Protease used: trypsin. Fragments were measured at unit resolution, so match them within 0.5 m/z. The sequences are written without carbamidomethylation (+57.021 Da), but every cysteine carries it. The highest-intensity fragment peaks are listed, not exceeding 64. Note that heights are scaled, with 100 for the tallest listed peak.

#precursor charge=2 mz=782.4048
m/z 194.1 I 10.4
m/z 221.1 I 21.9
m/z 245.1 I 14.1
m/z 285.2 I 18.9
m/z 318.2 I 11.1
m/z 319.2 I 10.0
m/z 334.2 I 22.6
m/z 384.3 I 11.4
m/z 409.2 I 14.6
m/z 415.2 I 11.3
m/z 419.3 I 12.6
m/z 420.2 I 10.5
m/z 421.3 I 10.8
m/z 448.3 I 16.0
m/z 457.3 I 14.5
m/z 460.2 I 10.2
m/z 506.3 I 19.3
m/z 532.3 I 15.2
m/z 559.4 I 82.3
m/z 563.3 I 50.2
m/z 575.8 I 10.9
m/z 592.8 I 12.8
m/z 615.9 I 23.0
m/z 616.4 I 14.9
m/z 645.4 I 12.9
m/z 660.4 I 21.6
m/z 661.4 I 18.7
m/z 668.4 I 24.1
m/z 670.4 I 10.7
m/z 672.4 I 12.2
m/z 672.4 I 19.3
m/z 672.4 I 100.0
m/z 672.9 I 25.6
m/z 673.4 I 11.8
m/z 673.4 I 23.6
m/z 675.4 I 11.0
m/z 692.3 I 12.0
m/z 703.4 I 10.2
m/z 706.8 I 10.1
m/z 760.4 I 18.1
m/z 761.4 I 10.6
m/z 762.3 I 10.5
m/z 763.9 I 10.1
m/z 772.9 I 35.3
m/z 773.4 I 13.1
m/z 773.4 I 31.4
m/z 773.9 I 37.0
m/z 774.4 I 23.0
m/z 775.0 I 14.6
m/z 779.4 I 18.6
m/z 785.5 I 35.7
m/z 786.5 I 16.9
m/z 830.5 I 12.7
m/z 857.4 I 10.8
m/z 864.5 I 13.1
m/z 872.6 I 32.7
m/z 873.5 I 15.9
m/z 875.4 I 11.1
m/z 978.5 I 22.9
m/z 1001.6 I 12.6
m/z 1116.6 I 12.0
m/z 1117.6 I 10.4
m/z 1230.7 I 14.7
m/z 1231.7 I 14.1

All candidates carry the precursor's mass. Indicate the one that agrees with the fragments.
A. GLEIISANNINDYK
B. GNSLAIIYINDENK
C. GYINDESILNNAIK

The answer is C. A count of matched b and y ions gives 1 for A, 1 for B and 15 for C.

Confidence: confident, 99%
Annotation: {"672.4": "y6", "559.4": "y5", "563.3": "b5", "785.5": "y7", "772.9": "precursor-H2O++", "872.6": "y8", "615.9": "y11++", "334.2": "b3", "221.1": "b2", "779.4": "b7", "786.5": "y7 M+1", "448.3": "b4", "873.5": "y8 M+1", "1230.7": "y11", "1231.7": "y11 M+1", "864.5": "a8", "1001.6": "y9", "692.3": "b6", "1116.6": "y10", "875.4": "b8-NH3", "675.4": "b6-NH3", "1117.6": "y10 M+1"}